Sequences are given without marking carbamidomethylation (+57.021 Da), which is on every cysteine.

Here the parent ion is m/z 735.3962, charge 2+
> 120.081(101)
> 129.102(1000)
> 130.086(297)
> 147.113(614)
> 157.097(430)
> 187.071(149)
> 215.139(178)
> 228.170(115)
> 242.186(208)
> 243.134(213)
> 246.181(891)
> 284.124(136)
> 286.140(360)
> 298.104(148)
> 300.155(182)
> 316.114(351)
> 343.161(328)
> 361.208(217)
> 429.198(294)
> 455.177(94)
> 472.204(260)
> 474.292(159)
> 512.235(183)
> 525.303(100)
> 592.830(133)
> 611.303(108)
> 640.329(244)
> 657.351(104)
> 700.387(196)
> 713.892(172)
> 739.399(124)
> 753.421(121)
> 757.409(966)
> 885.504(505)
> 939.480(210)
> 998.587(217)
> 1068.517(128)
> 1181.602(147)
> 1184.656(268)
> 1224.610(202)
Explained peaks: y1 +K (147.113); y2 +V (246.181); y3 +D (361.208); y4 +L (474.292); y6 +PE (700.387); y7 +G (757.409); y8 +K (885.504); y9 +L (998.587); y11 +GE (1184.656); y11²⁺ (592.830); y12²⁺ +E (657.351); b1 +(+43.01)-L (157.097); b2 +E (286.140); b3 +G (343.161); b4 +E (472.204); b11 (1224.610); y1-NH3 (130.086); y2-H2O (228.170); y7-H2O (739.399); a1 (129.102); EG internal (187.071); EL-CO internal (215.139); LK internal (242.186); EL internal (243.134); GPE internal (284.124); EGE-H2O internal (298.104); GEL internal (300.155); EGE internal (316.114); EGEL internal (429.198)
Leading candidate: (+43.01)-LEGELKGPELDVK
Est. probability: 99%
Modifications: carbamylation on the N-terminus
Chemical formula: C64H108N16O23
Calculated mass: 1468.7773 Da
Precursor mass error: +0.4 ppm
Organism: Homo sapiens

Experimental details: The biological source of the sample is Homo sapiens. Conditions of this sample: clinical group: histologically normal; time: adult; material: monocytes; extract: basic reversed-phase peptide fractionation; method: basic reversed-phase fractionation, LTQ Orbitrap Elite; fraction: 19. The peptides result from digestion with trypsin. The peptide ions were fragmented by HCD.